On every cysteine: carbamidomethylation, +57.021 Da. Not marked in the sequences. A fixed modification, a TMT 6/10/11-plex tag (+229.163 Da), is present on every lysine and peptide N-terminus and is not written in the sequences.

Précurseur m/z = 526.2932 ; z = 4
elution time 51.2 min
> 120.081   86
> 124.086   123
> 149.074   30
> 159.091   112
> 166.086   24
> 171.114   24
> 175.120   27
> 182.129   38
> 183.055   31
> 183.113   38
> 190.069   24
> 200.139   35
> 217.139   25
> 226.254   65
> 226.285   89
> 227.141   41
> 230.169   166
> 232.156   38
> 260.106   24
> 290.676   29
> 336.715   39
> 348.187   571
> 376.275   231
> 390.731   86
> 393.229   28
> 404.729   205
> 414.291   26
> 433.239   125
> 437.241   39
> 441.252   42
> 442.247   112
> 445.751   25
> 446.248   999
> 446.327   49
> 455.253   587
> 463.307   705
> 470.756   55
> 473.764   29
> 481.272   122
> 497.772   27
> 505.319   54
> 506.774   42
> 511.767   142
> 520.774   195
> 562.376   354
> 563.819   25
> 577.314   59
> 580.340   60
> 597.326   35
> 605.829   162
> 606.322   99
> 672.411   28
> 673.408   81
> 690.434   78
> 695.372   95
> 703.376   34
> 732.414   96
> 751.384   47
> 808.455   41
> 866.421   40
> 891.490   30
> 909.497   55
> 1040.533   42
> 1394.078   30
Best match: GGHVDLTMLGAMQVSK
Chance of being right: 0.99
Next best: -
Modified residues: only the fixed ones | Molecular formula: C85[13C]8H158N22[15N]2O26S2 | Precursor mass error: +0.3 ppm | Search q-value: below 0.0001 | Order not fixed by the main ion series: G1-H3, A11-M12
Fragment assignments: LG internal = 171.114; intact tag = 230.169; y2^2+ = 232.156; MQ internal = 260.106; b4^2+ = 290.676; y4-H2O^2+ = 336.715; b5^2+ = 348.187; y1 = 376.275; b6^2+ = 404.729; b7-H2O^2+ = 446.248; b7^2+ = 455.253; y2 = 463.307; b3 = 481.272; b8-H2O^2+ = 511.767; b8^2+ = 520.774; y3 = 562.376; b9^2+ = 577.314; b4 = 580.340; b10^2+ = 605.829; y4-NH3 = 673.408; y4 = 690.434; b5 = 695.372; b6 = 808.455; b7-H2O = 891.490; b7 = 909.497; b8 = 1040.533

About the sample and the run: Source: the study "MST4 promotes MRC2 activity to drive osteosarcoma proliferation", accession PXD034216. Material from Homo sapiens was analysed. Sample details: strain: SaOS-2; material: osteosarcoma cells; tmt mix: MST4 overexpression and empty vector control, three replicates each. The digest was prepared with trypsin. Tandem mass spectra were obtained on Orbitrap Fusion by means of HCD fragmentation.